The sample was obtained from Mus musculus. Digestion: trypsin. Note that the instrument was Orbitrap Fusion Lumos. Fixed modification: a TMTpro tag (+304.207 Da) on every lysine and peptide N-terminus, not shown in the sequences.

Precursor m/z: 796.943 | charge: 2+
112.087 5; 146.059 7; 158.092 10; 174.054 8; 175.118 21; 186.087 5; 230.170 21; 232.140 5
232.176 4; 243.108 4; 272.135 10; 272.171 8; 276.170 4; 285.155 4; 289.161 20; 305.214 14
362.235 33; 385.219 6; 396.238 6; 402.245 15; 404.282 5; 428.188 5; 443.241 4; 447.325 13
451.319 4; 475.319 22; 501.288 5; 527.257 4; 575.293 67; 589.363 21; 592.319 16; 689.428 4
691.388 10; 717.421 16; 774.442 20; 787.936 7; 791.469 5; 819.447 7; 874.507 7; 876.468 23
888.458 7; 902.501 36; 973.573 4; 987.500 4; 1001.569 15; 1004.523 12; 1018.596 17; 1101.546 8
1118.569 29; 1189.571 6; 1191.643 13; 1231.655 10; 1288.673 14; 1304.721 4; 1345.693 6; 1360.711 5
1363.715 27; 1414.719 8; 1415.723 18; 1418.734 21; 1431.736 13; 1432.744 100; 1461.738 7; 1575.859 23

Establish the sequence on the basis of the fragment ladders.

Taking the precursor at m/z 796.943 with its charge of 2+, we get a neutral mass of 1591.871 Da.

y-ion series, C-terminus onward, starting at 19.018 (water plus a proton):
y1 175.118: +156.100 = R
y2 232.140: +57.022 = G
y3 289.161: +57.021 = G
y4 402.245: +113.084 = L/I
y5 592.319: +190.074 = W(+3.99)
y6 691.388: +99.069 = V
y7 819.447: +128.059 = Q
y8 876.468: +57.021 = G
y9 1004.523: +128.055 = Q
y10 1118.569: +114.046 = N
y11 1231.655: +113.086 = L/I
Intact peptide (MH+) less the final y ion: 361.22 = G with the terminal +304.21

Beginning at a proton (1.007), read the b ions from the N-terminus:
b1 362.235: +361.228 = G with the terminal +304.21
b2 475.319: +113.084 = L/I
b3 589.363: +114.044 = N
b4 717.421: +128.058 = Q
b5 774.442: +57.021 = G
b6 902.501: +128.059 = Q
b7 1001.569: +99.068 = V
b8 1191.643: +190.074 = W(+3.99)
b9 1304.721: +113.078 = L/I
Step from the last b ion to MH+ less water: 270.15 = possibly N + R

Calculated mass 1591.876 Da; matched peptide GINQGQVW(+3.99)IGGR. Telling L from I takes more than these masses.

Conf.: probable
Fragment matches: y1 175.12, y2 232.14, y3 289.16, y4 402.25, y5 592.32, y6 691.39, y7 819.45, y8 876.47, y9 1004.52, y10 1118.57, y11 1231.66, b1 362.24, b2 475.32, b3 589.36, b4 717.42, b5 774.44, b6 902.50, b7 1001.57, b8 1191.64, b9 1304.72, y1-NH3 158.09, y3-NH3 272.14, y4-NH3 385.22, y5-NH3 575.29, y9-NH3 987.50, y10-NH3 1101.55, a2 447.33, a4 689.43, a6 874.51, a7 973.57, parent-H2O 2+ 787.94, int QG 186.09, int NQ 243.11, int GQV 285.16, int NQGQ 428.19, R-NH3 immonium 112.09, intact tag 305.21